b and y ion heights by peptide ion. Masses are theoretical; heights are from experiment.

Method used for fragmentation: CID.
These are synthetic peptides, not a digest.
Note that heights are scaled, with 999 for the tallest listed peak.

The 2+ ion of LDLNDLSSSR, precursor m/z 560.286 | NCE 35
175.119 (rel. int. 16) y1
229.118 (rel. int. 202) b2
262.151 (rel. int. 60) y2
342.202 (rel. int. 104) b3
349.183 (rel. int. 342) y3
436.215 (rel. int. 999) y4
446.230 (rel. int. 501) y8 2+
456.245 (rel. int. 145) b4
503.744 (rel. int. 24) y9 2+
549.299 (rel. int. 422) y5
571.272 (rel. int. 167) b5
664.326 (rel. int. 515) y6
684.356 (rel. int. 245) b6
771.388 (rel. int. 74) b7
778.369 (rel. int. 725) y7
858.420 (rel. int. 19) b8
891.453 (rel. int. 664) y8
945.452 (rel. int. 10) b9
1006.480 (rel. int. 130) y9

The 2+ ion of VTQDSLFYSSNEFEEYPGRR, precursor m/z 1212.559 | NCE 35
388.242 (rel. int. 55) y3
444.209 (rel. int. 107) b4
485.294 (rel. int. 402) y4
531.241 (rel. int. 62) b5
644.325 (rel. int. 42) b6
648.358 (rel. int. 999) y5
648.802 (rel. int. 999) y10 2+
692.318 (rel. int. 218) y11 2+
735.834 (rel. int. 85) y12 2+
777.400 (rel. int. 625) y6
791.393 (rel. int. 171) b7
890.900 (rel. int. 309) y14 2+
906.443 (rel. int. 101) y7
954.457 (rel. int. 142) b8
1041.489 (rel. int. 120) b9
1053.511 (rel. int. 559) y8
1112.501 (rel. int. 79) y18 2+
1125.503 (rel. int. 42) b19 2+
1128.521 (rel. int. 170) b10
1163.025 (rel. int. 82) y19 2+
1182.554 (rel. int. 591) y9
1242.564 (rel. int. 18) b11
1296.597 (rel. int. 125) y10
1371.606 (rel. int. 131) b12
1383.629 (rel. int. 116) y11
1470.661 (rel. int. 127) y12
1518.675 (rel. int. 29) b13
1633.724 (rel. int. 61) y13
1647.717 (rel. int. 21) b14
1776.760 (rel. int. 49) b15
1780.792 (rel. int. 67) y14
1893.877 (rel. int. 8) y15
1939.823 (rel. int. 39) b16

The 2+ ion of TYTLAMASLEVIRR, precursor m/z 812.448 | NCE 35
265.118 (rel. int. 89) b2
331.220 (rel. int. 51) y2
366.166 (rel. int. 302) b3
444.304 (rel. int. 81) y3
472.288 (rel. int. 128) y8 2+
479.250 (rel. int. 80) b4
543.373 (rel. int. 541) y4
550.287 (rel. int. 197) b5
573.327 (rel. int. 209) y10 2+
629.869 (rel. int. 384) y11 2+
672.415 (rel. int. 240) y5
680.392 (rel. int. 688) y12 2+
681.328 (rel. int. 624) b6
725.392 (rel. int. 151) b13 2+
752.365 (rel. int. 137) b7
761.924 (rel. int. 308) y13 2+
785.499 (rel. int. 398) y6
839.397 (rel. int. 102) b8
872.531 (rel. int. 326) y7
943.568 (rel. int. 333) y8
952.481 (rel. int. 62) b9
1074.609 (rel. int. 450) y9
1081.523 (rel. int. 313) b10
1145.646 (rel. int. 308) y10
1180.592 (rel. int. 146) b11
1258.730 (rel. int. 92) y11
1293.676 (rel. int. 120) b12
1359.778 (rel. int. 62) y12
1449.777 (rel. int. 999) b13

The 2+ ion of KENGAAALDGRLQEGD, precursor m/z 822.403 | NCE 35
258.145 (rel. int. 23) b2
320.109 (rel. int. 2) y3
372.188 (rel. int. 21) b3
378.206 (rel. int. 3) b8 2+
429.209 (rel. int. 8) b4
445.204 (rel. int. 5) y8 2+
448.167 (rel. int. 16) y4
464.230 (rel. int. 4) b10 2+
500.246 (rel. int. 41) b5
537.265 (rel. int. 17) y10 2+
542.281 (rel. int. 19) b11 2+
561.251 (rel. int. 27) y5
571.283 (rel. int. 77) b6
572.783 (rel. int. 9) y11 2+
598.823 (rel. int. 30) b12 2+
608.302 (rel. int. 11) y12 2+
636.813 (rel. int. 26) y13 2+
642.321 (rel. int. 93) b7
662.852 (rel. int. 168) b13 2+
717.353 (rel. int. 33) y6
727.373 (rel. int. 393) b14 2+
755.405 (rel. int. 347) b8
755.884 (rel. int. 347) b15 2+
758.355 (rel. int. 144) y15 2+
774.374 (rel. int. 999) y7
870.432 (rel. int. 585) b9
889.401 (rel. int. 287) y8
927.453 (rel. int. 10) b10
1002.485 (rel. int. 279) y9
1073.522 (rel. int. 340) y10
1083.554 (rel. int. 80) b11
1144.559 (rel. int. 320) y11
1196.638 (rel. int. 65) b12
1215.596 (rel. int. 65) y12
1272.618 (rel. int. 117) y13
1324.697 (rel. int. 26) b13
1386.661 (rel. int. 173) y14
1453.739 (rel. int. 2) b14
1515.703 (rel. int. 76) y15

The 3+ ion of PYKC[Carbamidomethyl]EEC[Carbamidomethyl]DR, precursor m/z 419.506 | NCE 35
175.119 (rel. int. 282) y1
195.113 (rel. int. 30) b3 2+
225.592 (rel. int. 37) y3 2+
261.123 (rel. int. 123) b2
275.128 (rel. int. 185) b4 2+
290.113 (rel. int. 174) y4 2+
290.146 (rel. int. 174) y2
339.649 (rel. int. 174) b5 2+
354.634 (rel. int. 193) y5 2+
389.218 (rel. int. 374) b3
404.171 (rel. int. 905) b6 2+
434.650 (rel. int. 168) y6 2+
450.177 (rel. int. 420) y3
484.186 (rel. int. 292) b7 2+
498.697 (rel. int. 670) y7 2+
541.700 (rel. int. 322) b8 2+
549.249 (rel. int. 144) b4
579.219 (rel. int. 266) y4
580.229 (rel. int. 999) y8 2+
678.292 (rel. int. 24) b5
708.262 (rel. int. 128) y5
807.334 (rel. int. 20) b6
868.292 (rel. int. 87) y6

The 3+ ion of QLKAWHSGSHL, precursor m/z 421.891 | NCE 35
132.102 (rel. int. 149) y1
207.111 (rel. int. 2) y4 2+
221.145 (rel. int. 6) b4 2+
242.150 (rel. int. 32) b2
250.627 (rel. int. 13) y5 2+
269.161 (rel. int. 58) y2
319.156 (rel. int. 218) y6 2+
356.193 (rel. int. 37) y3
382.714 (rel. int. 102) b6 2+
412.196 (rel. int. 167) y7 2+
413.214 (rel. int. 362) y4
426.230 (rel. int. 5) b7 2+
441.282 (rel. int. 10) b4
447.714 (rel. int. 264) y8 2+
498.257 (rel. int. 21) b9 2+
500.246 (rel. int. 999) y5
511.762 (rel. int. 350) y9 2+
566.786 (rel. int. 703) b10 2+
627.361 (rel. int. 12) b5
637.305 (rel. int. 44) y6
764.420 (rel. int. 2) b6
823.385 (rel. int. 3) y7
894.422 (rel. int. 2) y8
995.506 (rel. int. 1) b9

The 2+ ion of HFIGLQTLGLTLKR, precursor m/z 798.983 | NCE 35
285.135 (rel. int. 448) b2
303.214 (rel. int. 30) y2
398.219 (rel. int. 128) b3
399.219 (rel. int. 50) b7 2+
416.298 (rel. int. 44) y3
451.295 (rel. int. 6) y8 2+
455.240 (rel. int. 90) b4
484.272 (rel. int. 23) b9 2+
515.324 (rel. int. 23) y9 2+
517.346 (rel. int. 129) y4
568.324 (rel. int. 202) b5
591.338 (rel. int. 36) b11 2+
600.377 (rel. int. 72) y11 2+
630.430 (rel. int. 104) y5
647.880 (rel. int. 61) b12 2+
656.919 (rel. int. 296) y12 2+
687.451 (rel. int. 432) y6
696.383 (rel. int. 209) b6
730.453 (rel. int. 602) y13 2+
800.535 (rel. int. 1) y7
901.583 (rel. int. 439) y8
910.515 (rel. int. 171) b8
967.536 (rel. int. 78) b9
1029.641 (rel. int. 426) y9
1080.620 (rel. int. 103) b10
1142.726 (rel. int. 146) y10
1181.668 (rel. int. 54) b11
1199.747 (rel. int. 854) y11
1294.752 (rel. int. 110) b12
1312.831 (rel. int. 999) y12
1422.847 (rel. int. 138) b13
1459.900 (rel. int. 97) y13

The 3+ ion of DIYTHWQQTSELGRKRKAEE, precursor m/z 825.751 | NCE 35
277.103 (rel. int. 13) y2
348.140 (rel. int. 9) y3
392.182 (rel. int. 32) b3
472.717 (rel. int. 16) b7 2+
476.235 (rel. int. 40) y4
487.281 (rel. int. 16) y8 2+
493.229 (rel. int. 27) b4
543.823 (rel. int. 107) y9 2+
587.270 (rel. int. 16) b9 2+
608.344 (rel. int. 19) y10 2+
630.288 (rel. int. 90) b5
632.336 (rel. int. 23) y5
695.307 (rel. int. 180) b11 2+
702.384 (rel. int. 80) y12 2+
751.849 (rel. int. 292) b12 2+
760.431 (rel. int. 48) y6
766.413 (rel. int. 120) y13 2+
780.360 (rel. int. 24) b13 2+
816.367 (rel. int. 245) b6
830.442 (rel. int. 58) y14 2+
916.532 (rel. int. 23) y7
922.458 (rel. int. 31) b15 2+
923.482 (rel. int. 999) y15 2+
944.426 (rel. int. 27) b7
973.554 (rel. int. 52) y8
992.011 (rel. int. 677) y16 2+
1000.508 (rel. int. 16) b16 2+
1042.535 (rel. int. 462) y17 2+
1064.556 (rel. int. 9) b17 2+
1072.485 (rel. int. 28) b8
1086.638 (rel. int. 19) y9
1124.067 (rel. int. 363) y18 2+
1164.596 (rel. int. 26) b19 2+
1173.532 (rel. int. 14) b9
1180.609 (rel. int. 5) y19 2+
1215.680 (rel. int. 2) y10
1260.564 (rel. int. 3) b10
1302.712 (rel. int. 4) y11
1389.607 (rel. int. 10) b11
1403.760 (rel. int. 3) y12
1502.691 (rel. int. 6) b12
1559.713 (rel. int. 1) b13

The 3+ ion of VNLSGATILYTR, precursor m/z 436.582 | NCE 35
175.119 (rel. int. 157) y1
214.119 (rel. int. 114) b2
220.119 (rel. int. 21) y3 2+
276.661 (rel. int. 238) y4 2+
327.203 (rel. int. 73) b3
333.203 (rel. int. 115) y5 2+
383.727 (rel. int. 59) y6 2+
414.235 (rel. int. 55) b4
419.245 (rel. int. 302) y7 2+
439.230 (rel. int. 68) y3
471.256 (rel. int. 6) b5
491.272 (rel. int. 74) y9 2+
542.293 (rel. int. 98) b6
547.814 (rel. int. 53) y10 2+
552.314 (rel. int. 797) y4
604.835 (rel. int. 12) y11 2+
643.341 (rel. int. 312) b7
665.398 (rel. int. 29) y5
756.425 (rel. int. 999) b8
766.446 (rel. int. 4) y6
837.483 (rel. int. 1) y7
869.509 (rel. int. 44) b9

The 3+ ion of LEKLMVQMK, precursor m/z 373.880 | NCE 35
147.113 (rel. int. 234) y1
186.118 (rel. int. 22) b3 2+
243.134 (rel. int. 175) b2
253.144 (rel. int. 73) y4 2+
278.153 (rel. int. 88) y2
308.180 (rel. int. 70) b5 2+
318.664 (rel. int. 59) y5 2+
375.206 (rel. int. 1) y6 2+
406.212 (rel. int. 215) y3
421.744 (rel. int. 74) b7 2+
439.254 (rel. int. 545) y7 2+
484.313 (rel. int. 79) b4
487.264 (rel. int. 73) b8 2+
503.775 (rel. int. 999) y8 2+
505.280 (rel. int. 385) y4
615.353 (rel. int. 97) b5
636.321 (rel. int. 75) y5
714.422 (rel. int. 21) b6
749.405 (rel. int. 102) y6
842.480 (rel. int. 20) b7

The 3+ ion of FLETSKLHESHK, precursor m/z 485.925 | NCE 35
147.113 (rel. int. 6) y1
250.627 (rel. int. 4) y4 2+
261.160 (rel. int. 153) b2
284.172 (rel. int. 1) y2
319.156 (rel. int. 9) y5 2+
353.692 (rel. int. 4) b6 2+
371.204 (rel. int. 13) y3
375.698 (rel. int. 6) y6 2+
390.202 (rel. int. 28) b3
410.234 (rel. int. 5) b7 2+
439.746 (rel. int. 9) y7 2+
478.764 (rel. int. 12) b8 2+
491.250 (rel. int. 1) b4
500.246 (rel. int. 15) y4
533.786 (rel. int. 206) y9 2+
543.285 (rel. int. 14) b9 2+
578.282 (rel. int. 3) b5
586.801 (rel. int. 1) b10 2+
598.307 (rel. int. 999) y10 2+
637.305 (rel. int. 14) y5
654.849 (rel. int. 186) y11 2+
655.330 (rel. int. 186) b11 2+
706.377 (rel. int. 3) b6
750.389 (rel. int. 10) y6
819.461 (rel. int. 5) b7
878.484 (rel. int. 1) y7
956.520 (rel. int. 1) b8
965.516 (rel. int. 1) y8